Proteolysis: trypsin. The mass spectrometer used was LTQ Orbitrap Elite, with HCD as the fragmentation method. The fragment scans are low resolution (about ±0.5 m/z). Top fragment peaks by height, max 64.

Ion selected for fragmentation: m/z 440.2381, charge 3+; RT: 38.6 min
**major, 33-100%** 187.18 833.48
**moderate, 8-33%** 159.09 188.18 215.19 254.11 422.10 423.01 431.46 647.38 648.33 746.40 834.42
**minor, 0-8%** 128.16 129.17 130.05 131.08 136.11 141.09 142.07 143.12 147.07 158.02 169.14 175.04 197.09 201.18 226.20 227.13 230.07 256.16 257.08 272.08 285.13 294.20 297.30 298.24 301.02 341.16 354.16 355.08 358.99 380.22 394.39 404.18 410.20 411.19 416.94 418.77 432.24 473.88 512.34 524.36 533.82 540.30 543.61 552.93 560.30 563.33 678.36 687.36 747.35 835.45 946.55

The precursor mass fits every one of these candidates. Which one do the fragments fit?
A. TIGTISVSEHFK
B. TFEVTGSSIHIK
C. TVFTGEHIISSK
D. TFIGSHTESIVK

A, peptide TIGTISVSEHFK. b and y ions matched to peaks: 14 for A, 4 for B, 3 for C and 3 for D.

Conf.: high, 99%
What each peak is: 147.07 (y1); 294.20 (y2); 431.46 (y3); 560.30 (y4); 647.38 (y5); 746.40 (y6); 833.48 (y7); 946.55 (y8); 473.88 (y8²⁺); 524.36 (y9²⁺); 552.93 (y10²⁺); 215.19 (b2); 380.22 (b8²⁺); 129.17 (y1-H2O); 254.11 (b3-H2O); 187.18 (a2); 648.33 (y5 isotope); 747.35 (y6 isotope); 834.42 (y7 isotope)